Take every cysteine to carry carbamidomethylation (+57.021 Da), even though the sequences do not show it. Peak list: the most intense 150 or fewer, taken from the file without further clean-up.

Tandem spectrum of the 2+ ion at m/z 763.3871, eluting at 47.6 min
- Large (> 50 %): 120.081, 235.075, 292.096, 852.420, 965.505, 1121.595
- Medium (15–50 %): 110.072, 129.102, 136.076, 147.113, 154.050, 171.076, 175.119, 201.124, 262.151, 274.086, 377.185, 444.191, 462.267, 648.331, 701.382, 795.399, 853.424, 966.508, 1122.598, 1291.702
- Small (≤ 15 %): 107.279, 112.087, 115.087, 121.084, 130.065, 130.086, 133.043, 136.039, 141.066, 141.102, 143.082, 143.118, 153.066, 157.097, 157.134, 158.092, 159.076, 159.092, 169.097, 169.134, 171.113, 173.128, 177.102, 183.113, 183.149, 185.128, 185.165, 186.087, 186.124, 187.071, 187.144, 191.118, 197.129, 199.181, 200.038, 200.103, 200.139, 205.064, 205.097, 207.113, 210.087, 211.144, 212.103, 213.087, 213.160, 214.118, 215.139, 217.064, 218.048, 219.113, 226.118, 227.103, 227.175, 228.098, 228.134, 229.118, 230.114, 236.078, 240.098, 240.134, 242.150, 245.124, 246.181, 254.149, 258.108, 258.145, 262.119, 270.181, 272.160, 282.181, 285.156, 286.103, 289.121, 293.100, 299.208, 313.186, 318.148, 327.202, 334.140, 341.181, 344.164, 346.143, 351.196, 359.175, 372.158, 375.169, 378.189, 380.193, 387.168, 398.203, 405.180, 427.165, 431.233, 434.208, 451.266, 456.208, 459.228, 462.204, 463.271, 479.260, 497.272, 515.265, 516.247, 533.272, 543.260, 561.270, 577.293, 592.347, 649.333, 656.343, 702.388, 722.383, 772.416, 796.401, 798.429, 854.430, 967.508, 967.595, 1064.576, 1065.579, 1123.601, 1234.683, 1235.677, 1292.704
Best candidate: SM(ox)GLGVLGFADSLSR (high)
Mods: oxidation on M2
Molecular formula: C65H108N18O22S
Monoisotopic mass: 1524.7606 Da
Error: -0.6 ppm
Intensity explained: 69%
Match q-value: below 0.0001
Taxon: Aliivibrio salmonicida
Neutral mass: 1524.760 Da
Order not shown by the fragments: S1-M2, S12-L13
Peak labels: 852.420 -> y8; 120.081 -> immonium F; 965.505 -> y9; 292.096 -> b3; 235.075 -> b2; 1121.595 -> y11; 462.267 -> y4; 966.508 -> y9 isotope; 853.424 -> y8 isotope; 1122.598 -> y11 isotope; 129.102 -> int. GV-CO; 377.185 -> a4; 175.119 -> y1; 171.076 -> b2-CH4SO; 1291.702 -> y13; 648.331 -> y6; 262.151 -> y2; 795.399 -> y7; 201.124 -> int. SL; 444.191 -> b5-H2O; 274.086 -> b3-H2O; 334.140 -> int. FAD; 228.098 -> b3-CH4SO; 1292.704 -> y13 isotope; 497.272 -> b6-CH4SO; 228.134 -> int. GLG; 1064.576 -> y10; 543.260 -> b6-H2O; 171.113 -> int. GL; 1065.579 -> y10 isotope; 533.272 -> a6; 405.180 -> b4; 143.118 -> int. GL-CO; 577.293 -> y5; 463.271 -> y4 isotope; 191.118 -> int. FA-CO; 387.168 -> b4-H2O; 158.092 -> y1-NH3; 173.128 -> int. SL-CO; 185.165 -> int. VL-CO; 318.148 -> int. M(ox)GL; 121.084 -> immonium F isotope; 327.202 -> int. GLGV; 159.076 -> int. AD-CO; 205.064 -> int. M(ox)G; 245.124 -> y2-NH3; 213.160 -> int. VL; 561.270 -> b6; 293.100 -> b3 isotope; 219.113 -> int. FA; 177.102 -> int. GF-CO; 187.071 -> int. AD; 1123.601 -> y11 2nd isotope; 462.204 -> b5; 398.203 -> y7++; 341.181 -> b4-CH4SO; 183.113 -> int. SL-H2O; 1235.677 -> y12 isotope; 796.401 -> y7 isotope; 649.333 -> y6 isotope; 854.430 -> y8 2nd isotope; 434.208 -> a5; 112.087 -> immonium R-NH3; 1234.683 -> y12; 378.189 -> a4 isotope; 236.078 -> b2 isotope; 967.508 -> y9 2nd isotope; 270.181 -> int. LGV; 375.169 -> int. M(ox)GLG; 205.097 -> int. GF; 656.343 -> b7-H2O; 217.064 -> b2-H2O; 157.097 -> int. GV

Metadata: The sample under study is from Aliivibrio salmonicida LFI1238. Recorded for this sample: strain: LFI1238; medium: minimal medium with 1% beta-chitin as sole carbon source; time: mid-exponential phase. Protease used: trypsin. MS2 spectra: HCD, acquired on Q Exactive.